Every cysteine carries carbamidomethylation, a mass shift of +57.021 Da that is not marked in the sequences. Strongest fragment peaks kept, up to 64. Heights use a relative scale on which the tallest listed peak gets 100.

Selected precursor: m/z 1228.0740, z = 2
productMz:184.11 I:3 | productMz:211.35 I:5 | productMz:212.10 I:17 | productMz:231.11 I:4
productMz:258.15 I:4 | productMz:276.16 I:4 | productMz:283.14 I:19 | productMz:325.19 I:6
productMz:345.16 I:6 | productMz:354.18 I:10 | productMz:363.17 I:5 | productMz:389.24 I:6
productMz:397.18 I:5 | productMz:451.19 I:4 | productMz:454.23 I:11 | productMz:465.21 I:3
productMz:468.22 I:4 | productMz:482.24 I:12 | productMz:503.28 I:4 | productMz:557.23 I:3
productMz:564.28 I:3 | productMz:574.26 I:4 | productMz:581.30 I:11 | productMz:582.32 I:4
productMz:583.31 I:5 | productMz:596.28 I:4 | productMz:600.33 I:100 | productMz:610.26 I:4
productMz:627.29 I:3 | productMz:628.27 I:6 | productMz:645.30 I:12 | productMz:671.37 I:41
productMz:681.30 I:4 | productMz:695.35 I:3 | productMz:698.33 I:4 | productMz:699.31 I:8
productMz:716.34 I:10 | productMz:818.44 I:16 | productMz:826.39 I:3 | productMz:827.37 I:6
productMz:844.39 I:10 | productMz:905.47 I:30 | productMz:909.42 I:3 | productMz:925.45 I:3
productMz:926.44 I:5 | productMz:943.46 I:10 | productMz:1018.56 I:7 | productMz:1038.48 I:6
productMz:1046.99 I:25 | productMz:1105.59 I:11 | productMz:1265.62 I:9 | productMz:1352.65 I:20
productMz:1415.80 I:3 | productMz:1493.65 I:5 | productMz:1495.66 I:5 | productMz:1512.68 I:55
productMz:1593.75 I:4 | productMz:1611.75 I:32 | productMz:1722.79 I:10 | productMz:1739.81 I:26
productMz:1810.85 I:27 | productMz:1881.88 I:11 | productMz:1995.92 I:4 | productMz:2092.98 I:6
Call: FTNPNAAQVCSCSLSFAPNLEK
Estimated confidence: 0.99
Chemical formula: C105H163N29O35S2
Mass error: +1.1 ppm
Cleavages seen: 18 of 21
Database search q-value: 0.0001
Protein: Uncharacterized protein slr1565 (slr1565, P74596)
Species: Synechocystis sp.
Peak identities: {"int. NP-CO": 184.11, "int. NP": 212.10, "b_2-H2O": 231.11, "y_2-H2O": 258.15, "y_2": 276.16, "int. PNA": 283.14, "int. PNL": 325.19, "b_3-H2O": 345.16, "int. PNAA": 354.18, "b_3": 363.17, "y_3": 389.24, "int. NPNA": 397.18, "int. PNLE": 454.23, "int. PNAAQ": 482.24, "y_4": 503.28, "b_5-NH3": 557.23, "b_5": 574.26, "int. PNAAQV": 581.30, "y_5-H2O": 582.32, "y_5-NH3": 583.31, "y_5": 600.33, "b_6-H2O": 627.29, "b_6-NH3": 628.27, "b_6": 645.30, "y_6": 671.37, "b_7-H2O": 698.33, "b_7-NH3": 699.31, "b_7": 716.34, "y_7": 818.44, "b_8-H2O": 826.39, "b_8-NH3": 827.37, "b_8": 844.39, "y_8": 905.47, "b_9-H2O": 925.45, "b_9-NH3": 926.44, "b_9": 943.46, "y_9": 1018.56, "y_19-NH3++": 1038.48, "y_19++": 1046.99, "y_10": 1105.59, "y_11": 1265.62, "y_12": 1352.65, "y_13-NH3": 1495.66, "y_13": 1512.68, "y_14-H2O": 1593.75, "y_14": 1611.75, "y_15-NH3": 1722.79, "y_15": 1739.81, "y_16": 1810.85, "y_17": 1881.88, "y_18": 1995.92, "y_19": 2092.98}

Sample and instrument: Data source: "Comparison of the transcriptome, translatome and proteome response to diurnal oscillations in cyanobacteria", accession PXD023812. The sample derives from Synechocystis sp. PCC 6803 substr. GT-I. Enzymatic digestion was performed using trypsin. Acquisition: HCD on Q Exactive HF.